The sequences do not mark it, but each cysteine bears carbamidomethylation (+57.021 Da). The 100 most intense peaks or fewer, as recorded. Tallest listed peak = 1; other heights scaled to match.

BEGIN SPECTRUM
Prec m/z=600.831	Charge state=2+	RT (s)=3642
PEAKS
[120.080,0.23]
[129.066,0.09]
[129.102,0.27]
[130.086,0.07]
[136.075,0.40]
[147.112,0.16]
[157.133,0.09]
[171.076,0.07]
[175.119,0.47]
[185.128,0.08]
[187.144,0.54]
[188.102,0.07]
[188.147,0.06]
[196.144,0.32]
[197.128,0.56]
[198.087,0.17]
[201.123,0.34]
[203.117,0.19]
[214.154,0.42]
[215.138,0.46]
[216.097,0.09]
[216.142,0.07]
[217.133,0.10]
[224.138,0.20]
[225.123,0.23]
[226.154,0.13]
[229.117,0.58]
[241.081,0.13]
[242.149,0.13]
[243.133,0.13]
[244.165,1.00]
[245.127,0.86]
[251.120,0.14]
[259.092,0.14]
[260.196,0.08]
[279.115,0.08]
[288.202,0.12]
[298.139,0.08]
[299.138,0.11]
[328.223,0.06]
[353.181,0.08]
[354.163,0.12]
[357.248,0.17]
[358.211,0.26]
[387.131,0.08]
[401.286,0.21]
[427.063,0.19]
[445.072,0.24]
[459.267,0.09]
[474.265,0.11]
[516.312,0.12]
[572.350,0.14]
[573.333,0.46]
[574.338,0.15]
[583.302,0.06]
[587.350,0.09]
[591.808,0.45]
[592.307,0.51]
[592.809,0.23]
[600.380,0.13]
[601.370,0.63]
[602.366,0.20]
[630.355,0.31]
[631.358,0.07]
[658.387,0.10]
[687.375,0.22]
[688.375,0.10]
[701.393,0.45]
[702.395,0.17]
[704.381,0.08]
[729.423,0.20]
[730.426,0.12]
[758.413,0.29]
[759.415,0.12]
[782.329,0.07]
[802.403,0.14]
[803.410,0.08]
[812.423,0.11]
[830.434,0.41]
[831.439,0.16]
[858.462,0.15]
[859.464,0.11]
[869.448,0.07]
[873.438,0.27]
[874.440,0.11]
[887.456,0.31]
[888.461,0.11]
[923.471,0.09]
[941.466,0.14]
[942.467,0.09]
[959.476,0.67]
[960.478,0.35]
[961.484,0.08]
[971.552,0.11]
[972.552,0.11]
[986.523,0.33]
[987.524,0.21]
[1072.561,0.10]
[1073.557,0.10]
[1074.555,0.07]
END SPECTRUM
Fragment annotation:
175.12 y1
187.14 a2
188.15 a2 iso1
197.13 b2-H2O
215.14 b2
216.14 b2 iso1
288.20 y2
328.22 b3
358.21 y3-NH3
573.33 y5
574.34 y5 iso1
802.40 y7
803.41 y7 iso1
873.44 y8
874.44 y8 iso1
986.52 y9
987.52 y9 iso1
Call: TLLANDPTSLR
Confidence: probable
Monoisotopic mass: 1199.6510 Da
Intensity explained: 21%
Cleavages seen: 6 of 10
Protein match: Serine/threonine-protein kinase mTOR (MTOR, P42345)
Protein positions: 2207-2217
Organism: Homo sapiens
Neutral mass: 1199.647 Da

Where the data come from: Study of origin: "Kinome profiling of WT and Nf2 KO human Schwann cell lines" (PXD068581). The material is from Homo sapiens. Digestion enzyme: trypsin. Fragmentation was carried out by HCD, with Q Exactive HF as the instrument.